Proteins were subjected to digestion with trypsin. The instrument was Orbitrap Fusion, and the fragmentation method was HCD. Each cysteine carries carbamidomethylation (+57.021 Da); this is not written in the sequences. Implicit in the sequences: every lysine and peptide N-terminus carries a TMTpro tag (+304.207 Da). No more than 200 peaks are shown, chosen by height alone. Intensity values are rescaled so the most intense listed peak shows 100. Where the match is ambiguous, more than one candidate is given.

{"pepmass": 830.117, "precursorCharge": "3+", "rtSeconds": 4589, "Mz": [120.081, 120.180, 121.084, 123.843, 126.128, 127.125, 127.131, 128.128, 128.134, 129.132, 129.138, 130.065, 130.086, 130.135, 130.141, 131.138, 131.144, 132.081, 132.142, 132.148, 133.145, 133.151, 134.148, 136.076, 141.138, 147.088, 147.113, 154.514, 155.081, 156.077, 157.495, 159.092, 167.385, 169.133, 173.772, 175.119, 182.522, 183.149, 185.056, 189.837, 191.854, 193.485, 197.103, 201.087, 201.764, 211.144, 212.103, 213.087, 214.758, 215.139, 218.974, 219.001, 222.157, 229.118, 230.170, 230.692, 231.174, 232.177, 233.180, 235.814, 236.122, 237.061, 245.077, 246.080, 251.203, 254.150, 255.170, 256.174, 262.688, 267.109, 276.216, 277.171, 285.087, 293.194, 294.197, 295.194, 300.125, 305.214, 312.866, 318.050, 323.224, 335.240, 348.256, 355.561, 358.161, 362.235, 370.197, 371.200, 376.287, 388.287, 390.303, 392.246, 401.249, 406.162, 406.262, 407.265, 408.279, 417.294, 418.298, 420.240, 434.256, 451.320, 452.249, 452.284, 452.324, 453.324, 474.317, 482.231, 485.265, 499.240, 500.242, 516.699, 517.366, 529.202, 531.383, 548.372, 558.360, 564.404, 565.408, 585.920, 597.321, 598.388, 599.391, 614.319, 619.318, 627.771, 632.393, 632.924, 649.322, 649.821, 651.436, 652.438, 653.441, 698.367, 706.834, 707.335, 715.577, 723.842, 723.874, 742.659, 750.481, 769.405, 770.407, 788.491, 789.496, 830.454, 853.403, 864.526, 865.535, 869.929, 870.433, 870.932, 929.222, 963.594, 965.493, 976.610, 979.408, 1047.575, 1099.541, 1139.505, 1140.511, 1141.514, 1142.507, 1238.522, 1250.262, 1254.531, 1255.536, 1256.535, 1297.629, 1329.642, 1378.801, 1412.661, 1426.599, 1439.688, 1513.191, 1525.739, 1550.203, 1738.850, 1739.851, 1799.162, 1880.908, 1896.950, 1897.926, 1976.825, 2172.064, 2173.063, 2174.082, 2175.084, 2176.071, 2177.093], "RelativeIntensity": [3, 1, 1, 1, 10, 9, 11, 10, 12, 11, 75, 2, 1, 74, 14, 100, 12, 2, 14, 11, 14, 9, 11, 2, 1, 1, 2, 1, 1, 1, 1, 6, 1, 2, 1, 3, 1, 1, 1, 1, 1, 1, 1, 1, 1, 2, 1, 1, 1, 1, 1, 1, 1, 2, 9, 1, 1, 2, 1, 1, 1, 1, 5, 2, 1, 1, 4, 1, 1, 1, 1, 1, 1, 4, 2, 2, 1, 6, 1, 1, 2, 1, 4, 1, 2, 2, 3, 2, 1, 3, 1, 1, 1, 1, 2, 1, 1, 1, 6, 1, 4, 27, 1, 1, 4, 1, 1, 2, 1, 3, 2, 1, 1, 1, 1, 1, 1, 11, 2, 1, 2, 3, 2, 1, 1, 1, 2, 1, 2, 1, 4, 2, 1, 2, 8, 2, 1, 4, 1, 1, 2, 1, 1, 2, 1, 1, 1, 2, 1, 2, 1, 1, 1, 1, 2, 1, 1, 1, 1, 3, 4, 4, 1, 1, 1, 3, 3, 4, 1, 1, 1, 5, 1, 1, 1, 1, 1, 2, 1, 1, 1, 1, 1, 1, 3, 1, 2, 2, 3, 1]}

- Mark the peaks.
  451.32: y1, 564.40: y2, 750.48: y3, 864.53: y4, 963.59: y5, 434.26: b1, 597.32: b2, 698.37: b3, 769.41: b4, 1297.63: b9, 649.32: b9(2+), 1412.66: b10, 706.83: b10(2+), 1525.74: b11, 1738.85: b13, 869.93: b13(2+), 965.49: b6-NH3, 406.26: a1, 136.08: immonium Y, 159.09: immonium W, 305.21: whole tag, 126.13: reporter ion, 127.13: reporter ion, 127.13: reporter ion, 128.13: reporter ion, 128.13: reporter ion, 129.13: reporter ion, 129.14: reporter ion, 130.14: reporter ion, 130.14: reporter ion, 131.14: reporter ion, 131.14: reporter ion, 132.14: reporter ion, 132.15: reporter ion, 133.15: reporter ion, 133.15: reporter ion, 134.15: reporter ion, 407.27: a1+i, 452.32: y1+i, 453.32: y1+2i, 565.41: y2+i, 649.82: b9(2+)+i, 707.34: b10(2+)+i, 770.41: b4+i, 865.54: y4+i, 870.43: b13(2+)+i, 870.93: b13(2+)+2i, 1739.85: b13+i

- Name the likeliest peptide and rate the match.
  EYTAGREADDIVNWLK
P(correct): 99%

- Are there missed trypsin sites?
  No cut occurred after R6, so the count is 1.

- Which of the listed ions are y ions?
  y1, y2, y3, y4 and y5.

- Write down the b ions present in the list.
  b1, b2, b3, b4, b9, b10, b11 and b13.